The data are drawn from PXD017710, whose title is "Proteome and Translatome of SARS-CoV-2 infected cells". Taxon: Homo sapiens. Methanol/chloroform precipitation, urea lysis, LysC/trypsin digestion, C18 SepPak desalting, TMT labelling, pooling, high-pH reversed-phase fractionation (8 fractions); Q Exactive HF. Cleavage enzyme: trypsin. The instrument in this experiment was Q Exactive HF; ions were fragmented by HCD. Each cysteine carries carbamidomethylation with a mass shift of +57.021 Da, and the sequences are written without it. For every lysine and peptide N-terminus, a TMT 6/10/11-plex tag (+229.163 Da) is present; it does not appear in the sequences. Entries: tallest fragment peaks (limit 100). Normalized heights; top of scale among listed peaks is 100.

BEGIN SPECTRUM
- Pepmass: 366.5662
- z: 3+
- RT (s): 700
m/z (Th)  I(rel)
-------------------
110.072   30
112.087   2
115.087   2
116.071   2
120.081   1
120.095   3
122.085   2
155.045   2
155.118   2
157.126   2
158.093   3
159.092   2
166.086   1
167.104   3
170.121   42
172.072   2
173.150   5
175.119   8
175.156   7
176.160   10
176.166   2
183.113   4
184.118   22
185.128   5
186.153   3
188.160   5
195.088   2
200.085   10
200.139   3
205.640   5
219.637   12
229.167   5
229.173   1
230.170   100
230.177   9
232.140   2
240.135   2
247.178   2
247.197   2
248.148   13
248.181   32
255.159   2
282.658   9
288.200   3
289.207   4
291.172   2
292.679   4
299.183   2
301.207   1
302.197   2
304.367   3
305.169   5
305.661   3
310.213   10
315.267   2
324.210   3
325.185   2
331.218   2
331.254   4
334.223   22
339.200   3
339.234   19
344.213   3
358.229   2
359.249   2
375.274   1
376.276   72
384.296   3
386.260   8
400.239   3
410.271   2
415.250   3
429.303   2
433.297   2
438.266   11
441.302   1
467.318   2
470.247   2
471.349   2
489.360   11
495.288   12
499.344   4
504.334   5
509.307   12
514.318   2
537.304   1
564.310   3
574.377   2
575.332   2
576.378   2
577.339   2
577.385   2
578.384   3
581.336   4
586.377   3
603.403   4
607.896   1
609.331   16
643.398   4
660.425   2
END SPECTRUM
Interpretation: HAGGLGK - likely, 80%
Observed mass: 1096.677 Da
Annotation:
110.072	immonium H
184.118	b_1++
219.637	b_2++
230.170	whole tag
248.148	b_3++
339.234	a_1
359.249	y_1-NH3
376.276	y_1
410.271	a_2
433.297	y_2
438.266	b_2
495.288	b_3
586.377	y_4-NH3
603.403	y_4
643.398	y_5-NH3
660.425	y_5